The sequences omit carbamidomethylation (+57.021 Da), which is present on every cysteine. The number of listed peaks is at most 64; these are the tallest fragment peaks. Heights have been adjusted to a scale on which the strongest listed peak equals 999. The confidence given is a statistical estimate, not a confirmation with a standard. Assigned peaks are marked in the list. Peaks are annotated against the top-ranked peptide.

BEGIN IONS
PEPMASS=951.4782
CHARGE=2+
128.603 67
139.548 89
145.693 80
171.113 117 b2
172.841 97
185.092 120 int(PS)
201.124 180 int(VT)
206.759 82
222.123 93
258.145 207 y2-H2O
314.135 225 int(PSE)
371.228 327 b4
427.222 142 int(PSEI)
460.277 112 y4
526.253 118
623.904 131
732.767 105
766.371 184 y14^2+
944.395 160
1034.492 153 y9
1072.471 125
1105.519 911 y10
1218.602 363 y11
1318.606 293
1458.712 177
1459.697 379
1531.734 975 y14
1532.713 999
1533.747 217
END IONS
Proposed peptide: LGVTPSEIAD[-18.0106]GYEQALEK
Assignment confidence: 25%
Close rivals: LGVTPSEIADGYE[-18.0106]QALEK (10%); none of these (65%)

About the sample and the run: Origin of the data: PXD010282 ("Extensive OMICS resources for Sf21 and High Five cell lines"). The study's record names Spodoptera frugiperda and Trichoplusia ni. The enzyme used for digestion was trypsin. Fragments with a clear isotope pattern were recalculated as singly charged ions.